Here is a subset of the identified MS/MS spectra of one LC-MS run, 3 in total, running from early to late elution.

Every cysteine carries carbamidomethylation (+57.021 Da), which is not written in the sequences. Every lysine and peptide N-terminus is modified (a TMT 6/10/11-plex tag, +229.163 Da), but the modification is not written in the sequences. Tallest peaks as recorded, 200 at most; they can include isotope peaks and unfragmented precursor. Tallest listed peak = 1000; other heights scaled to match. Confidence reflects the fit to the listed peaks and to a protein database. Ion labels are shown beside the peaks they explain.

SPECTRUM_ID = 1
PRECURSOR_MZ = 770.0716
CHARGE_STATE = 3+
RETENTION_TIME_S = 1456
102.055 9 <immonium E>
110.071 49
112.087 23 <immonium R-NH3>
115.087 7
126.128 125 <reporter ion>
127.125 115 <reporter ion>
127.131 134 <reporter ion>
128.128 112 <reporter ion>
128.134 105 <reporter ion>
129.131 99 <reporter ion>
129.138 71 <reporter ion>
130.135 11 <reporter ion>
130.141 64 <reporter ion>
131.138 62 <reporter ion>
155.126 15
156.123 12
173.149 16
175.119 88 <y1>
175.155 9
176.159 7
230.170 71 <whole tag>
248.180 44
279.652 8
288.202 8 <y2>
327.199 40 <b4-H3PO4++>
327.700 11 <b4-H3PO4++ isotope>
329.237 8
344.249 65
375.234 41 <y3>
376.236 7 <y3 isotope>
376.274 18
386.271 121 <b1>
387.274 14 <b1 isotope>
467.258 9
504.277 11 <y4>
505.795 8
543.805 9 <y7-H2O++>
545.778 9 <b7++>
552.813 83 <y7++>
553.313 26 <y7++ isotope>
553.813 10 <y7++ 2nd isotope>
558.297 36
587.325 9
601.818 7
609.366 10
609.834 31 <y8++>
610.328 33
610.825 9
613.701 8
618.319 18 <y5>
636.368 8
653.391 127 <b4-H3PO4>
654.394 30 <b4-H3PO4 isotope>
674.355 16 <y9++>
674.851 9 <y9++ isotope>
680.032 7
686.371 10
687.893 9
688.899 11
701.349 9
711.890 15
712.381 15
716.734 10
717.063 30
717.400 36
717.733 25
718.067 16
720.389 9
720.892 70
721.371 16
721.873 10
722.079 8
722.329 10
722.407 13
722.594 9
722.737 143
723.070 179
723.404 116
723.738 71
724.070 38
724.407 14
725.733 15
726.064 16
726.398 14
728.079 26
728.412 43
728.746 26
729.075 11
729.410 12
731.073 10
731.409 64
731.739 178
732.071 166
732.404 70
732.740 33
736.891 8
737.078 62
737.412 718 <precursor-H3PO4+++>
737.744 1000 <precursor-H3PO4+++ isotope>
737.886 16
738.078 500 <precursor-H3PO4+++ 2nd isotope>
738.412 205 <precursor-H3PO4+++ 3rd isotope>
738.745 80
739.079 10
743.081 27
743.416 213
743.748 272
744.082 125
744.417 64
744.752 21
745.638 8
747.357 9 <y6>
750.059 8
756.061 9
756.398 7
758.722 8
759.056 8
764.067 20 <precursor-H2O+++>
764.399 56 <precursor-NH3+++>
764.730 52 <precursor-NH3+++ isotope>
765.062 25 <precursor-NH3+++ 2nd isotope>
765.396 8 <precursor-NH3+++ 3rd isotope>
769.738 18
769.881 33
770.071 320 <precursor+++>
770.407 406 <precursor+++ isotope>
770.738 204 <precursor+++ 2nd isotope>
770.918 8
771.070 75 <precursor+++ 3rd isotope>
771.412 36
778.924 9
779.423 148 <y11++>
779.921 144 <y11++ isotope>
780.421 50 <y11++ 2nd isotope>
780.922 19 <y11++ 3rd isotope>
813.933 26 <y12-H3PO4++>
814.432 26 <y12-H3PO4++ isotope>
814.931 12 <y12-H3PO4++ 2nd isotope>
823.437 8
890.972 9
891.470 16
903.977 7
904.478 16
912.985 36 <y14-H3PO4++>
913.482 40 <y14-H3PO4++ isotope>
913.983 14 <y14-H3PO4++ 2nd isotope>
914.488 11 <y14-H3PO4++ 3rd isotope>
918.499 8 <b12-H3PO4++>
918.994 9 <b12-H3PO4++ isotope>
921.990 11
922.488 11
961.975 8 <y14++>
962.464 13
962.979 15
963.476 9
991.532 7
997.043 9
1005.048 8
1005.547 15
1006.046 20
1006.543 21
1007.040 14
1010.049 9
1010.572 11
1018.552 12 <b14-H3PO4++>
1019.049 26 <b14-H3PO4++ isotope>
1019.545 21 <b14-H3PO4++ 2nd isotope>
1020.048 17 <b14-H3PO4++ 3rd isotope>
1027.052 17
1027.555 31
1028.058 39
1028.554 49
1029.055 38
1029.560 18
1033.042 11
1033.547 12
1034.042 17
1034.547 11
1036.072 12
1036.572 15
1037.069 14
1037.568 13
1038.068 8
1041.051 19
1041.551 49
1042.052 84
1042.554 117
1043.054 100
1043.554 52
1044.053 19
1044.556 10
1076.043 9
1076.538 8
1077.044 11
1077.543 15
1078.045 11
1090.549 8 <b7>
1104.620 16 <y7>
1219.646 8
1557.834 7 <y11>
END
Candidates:
* RPTS(+79.97)PLENKENESLR - 98%
PTMs: phosphorylation on S4; Precursor error: -2.6 ppm; Backbone bonds with an ion: 11 of 14; From protein: Eukaryotic translation initiation factor 4E transporter isoform X1 (eif4enif1, A0AC58JRD3)

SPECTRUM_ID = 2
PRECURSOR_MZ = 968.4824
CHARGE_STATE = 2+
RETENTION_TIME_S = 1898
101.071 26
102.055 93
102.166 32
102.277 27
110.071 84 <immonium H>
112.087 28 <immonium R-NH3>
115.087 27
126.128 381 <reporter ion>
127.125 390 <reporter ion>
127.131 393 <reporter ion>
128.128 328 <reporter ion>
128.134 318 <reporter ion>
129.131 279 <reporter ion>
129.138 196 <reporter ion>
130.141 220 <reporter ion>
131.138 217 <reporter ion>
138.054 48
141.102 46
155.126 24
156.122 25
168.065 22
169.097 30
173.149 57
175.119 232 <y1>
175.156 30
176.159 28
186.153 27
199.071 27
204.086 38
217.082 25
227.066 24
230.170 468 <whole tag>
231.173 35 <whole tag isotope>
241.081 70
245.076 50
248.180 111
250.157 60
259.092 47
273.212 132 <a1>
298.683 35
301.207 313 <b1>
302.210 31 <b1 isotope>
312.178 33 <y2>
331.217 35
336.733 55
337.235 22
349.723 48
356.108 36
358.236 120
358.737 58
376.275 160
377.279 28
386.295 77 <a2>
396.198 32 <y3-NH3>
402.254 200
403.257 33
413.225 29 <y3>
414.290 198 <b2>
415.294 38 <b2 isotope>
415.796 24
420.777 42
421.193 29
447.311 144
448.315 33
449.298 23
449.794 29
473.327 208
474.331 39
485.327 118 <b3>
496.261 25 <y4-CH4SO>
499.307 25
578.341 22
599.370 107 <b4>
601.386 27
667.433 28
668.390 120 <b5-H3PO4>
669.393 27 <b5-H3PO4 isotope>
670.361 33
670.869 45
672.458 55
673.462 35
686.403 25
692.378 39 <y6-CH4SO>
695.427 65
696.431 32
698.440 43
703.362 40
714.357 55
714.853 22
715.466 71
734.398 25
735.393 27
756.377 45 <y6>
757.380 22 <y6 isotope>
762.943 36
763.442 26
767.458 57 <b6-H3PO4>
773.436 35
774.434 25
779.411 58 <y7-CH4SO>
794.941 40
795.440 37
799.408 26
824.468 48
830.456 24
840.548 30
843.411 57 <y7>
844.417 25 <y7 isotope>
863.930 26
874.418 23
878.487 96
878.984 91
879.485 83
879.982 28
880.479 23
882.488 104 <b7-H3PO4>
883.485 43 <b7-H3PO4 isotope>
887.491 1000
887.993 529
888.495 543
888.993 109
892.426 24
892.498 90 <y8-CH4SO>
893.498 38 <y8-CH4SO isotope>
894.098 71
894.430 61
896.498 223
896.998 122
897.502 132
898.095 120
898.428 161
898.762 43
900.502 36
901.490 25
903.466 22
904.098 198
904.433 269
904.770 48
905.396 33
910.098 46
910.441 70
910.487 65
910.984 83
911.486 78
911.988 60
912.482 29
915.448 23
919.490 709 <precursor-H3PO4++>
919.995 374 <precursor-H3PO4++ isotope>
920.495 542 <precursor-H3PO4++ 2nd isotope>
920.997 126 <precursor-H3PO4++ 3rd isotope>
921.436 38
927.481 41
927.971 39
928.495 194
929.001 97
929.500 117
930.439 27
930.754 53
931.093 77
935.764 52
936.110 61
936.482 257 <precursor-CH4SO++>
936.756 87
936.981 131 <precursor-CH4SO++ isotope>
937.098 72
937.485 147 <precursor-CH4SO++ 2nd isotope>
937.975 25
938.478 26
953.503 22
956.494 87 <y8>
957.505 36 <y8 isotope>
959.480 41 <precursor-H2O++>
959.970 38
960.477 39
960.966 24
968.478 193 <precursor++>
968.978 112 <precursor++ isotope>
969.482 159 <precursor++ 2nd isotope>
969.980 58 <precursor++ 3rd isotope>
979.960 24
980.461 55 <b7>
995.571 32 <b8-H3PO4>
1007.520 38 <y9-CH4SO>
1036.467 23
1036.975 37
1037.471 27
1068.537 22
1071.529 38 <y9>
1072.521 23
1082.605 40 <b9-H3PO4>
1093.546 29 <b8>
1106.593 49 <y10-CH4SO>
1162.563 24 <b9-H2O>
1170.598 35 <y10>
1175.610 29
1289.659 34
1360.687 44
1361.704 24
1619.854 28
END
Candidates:
* AIANS(+79.97)VDISPVM(+15.99)THR - 99%
PTMs: phosphorylation on S5 and oxidation on M12; Precursor error: +0.7 ppm; Backbone bonds with an ion: 12 of 14; From protein: Drebrin (dbn1, A0A8M3ALR8)

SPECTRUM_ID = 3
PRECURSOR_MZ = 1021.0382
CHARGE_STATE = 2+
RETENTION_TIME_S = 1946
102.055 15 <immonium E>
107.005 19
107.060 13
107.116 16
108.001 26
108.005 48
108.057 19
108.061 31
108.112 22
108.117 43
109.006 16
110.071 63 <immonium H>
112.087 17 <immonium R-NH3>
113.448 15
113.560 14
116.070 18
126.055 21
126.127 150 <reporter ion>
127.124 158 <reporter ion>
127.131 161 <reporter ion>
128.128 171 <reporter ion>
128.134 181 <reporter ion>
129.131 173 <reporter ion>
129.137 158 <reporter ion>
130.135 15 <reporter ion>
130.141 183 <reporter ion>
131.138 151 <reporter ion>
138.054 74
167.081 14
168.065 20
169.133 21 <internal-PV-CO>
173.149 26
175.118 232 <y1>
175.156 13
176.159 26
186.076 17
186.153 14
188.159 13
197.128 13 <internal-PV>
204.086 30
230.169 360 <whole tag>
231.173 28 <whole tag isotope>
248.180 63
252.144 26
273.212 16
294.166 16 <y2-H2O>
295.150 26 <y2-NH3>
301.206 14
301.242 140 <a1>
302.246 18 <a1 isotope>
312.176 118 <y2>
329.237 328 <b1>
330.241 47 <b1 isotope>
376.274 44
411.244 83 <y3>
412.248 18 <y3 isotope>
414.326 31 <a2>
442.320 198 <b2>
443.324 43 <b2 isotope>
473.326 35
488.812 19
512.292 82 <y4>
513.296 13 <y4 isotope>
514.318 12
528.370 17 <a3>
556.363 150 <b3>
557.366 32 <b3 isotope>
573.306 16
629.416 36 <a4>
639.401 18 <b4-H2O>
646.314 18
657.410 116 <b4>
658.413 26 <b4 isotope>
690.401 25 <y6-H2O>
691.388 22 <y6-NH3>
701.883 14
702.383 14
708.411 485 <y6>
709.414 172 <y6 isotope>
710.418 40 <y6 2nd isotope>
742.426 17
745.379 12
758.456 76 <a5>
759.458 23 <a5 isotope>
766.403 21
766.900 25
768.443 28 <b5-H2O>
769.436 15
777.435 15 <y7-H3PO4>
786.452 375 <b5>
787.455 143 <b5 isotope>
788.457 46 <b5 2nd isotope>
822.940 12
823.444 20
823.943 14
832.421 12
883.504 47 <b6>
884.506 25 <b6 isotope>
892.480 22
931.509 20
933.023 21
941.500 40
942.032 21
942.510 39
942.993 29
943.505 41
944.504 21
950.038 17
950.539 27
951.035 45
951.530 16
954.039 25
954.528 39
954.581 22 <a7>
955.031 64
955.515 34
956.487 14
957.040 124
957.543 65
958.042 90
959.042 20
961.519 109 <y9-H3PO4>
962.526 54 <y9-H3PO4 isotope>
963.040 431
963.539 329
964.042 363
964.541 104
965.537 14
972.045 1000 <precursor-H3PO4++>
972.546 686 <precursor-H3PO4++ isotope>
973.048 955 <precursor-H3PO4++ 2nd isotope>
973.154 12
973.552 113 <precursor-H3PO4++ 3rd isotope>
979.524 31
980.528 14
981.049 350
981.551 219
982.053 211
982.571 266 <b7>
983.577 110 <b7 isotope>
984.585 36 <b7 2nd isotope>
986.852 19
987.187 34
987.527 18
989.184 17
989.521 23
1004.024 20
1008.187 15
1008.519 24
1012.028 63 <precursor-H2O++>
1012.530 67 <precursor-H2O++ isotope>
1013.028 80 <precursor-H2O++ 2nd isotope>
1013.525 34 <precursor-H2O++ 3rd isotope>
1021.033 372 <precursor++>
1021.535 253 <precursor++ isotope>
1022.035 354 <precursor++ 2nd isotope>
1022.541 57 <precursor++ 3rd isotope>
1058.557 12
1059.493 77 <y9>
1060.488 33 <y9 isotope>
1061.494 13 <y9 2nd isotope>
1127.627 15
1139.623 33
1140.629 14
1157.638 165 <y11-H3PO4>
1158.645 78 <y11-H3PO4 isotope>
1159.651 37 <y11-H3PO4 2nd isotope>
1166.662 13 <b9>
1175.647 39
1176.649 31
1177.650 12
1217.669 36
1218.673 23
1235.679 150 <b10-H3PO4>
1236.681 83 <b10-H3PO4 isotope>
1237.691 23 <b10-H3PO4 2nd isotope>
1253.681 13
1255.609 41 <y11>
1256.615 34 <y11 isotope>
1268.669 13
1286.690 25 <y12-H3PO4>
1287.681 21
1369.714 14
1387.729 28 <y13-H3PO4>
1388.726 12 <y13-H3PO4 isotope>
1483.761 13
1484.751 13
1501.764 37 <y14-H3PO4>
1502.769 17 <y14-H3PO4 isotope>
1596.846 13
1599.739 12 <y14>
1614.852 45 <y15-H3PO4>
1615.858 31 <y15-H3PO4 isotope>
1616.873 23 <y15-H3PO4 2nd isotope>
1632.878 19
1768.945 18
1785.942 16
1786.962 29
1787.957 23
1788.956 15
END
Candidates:
* VINTEPVPSS(+79.97)PVTVHR - 95%
* VINTEPVPS(+79.97)SPVTVHR - 5%
PTMs: phosphorylation on S10; Precursor error: +0.5 ppm; Backbone bonds with an ion: 13 of 15; From protein: Sickle tail protein homolog isoform X1 (si:ch211-207d6.2, A0AB32TA06)

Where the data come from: The biological material was derived from Danio rerio. Liver lysis in 8 M urea, trypsin digestion, TMT labelling and pooling, high-pH reverse-phase fractionation into 6 fractions, IMAC phosphopeptide enrichment; nanoLC (EASY-nLC 1000) Q Exactive Plus DDA, HCD. Recorded for this sample: material: liver; extract: IMAC phosphopeptide enrichment; tmt mix: wild type and elovl6 knockout livers. The proteins underwent trypsin digestion. Measured on Q Exactive Plus (HCD).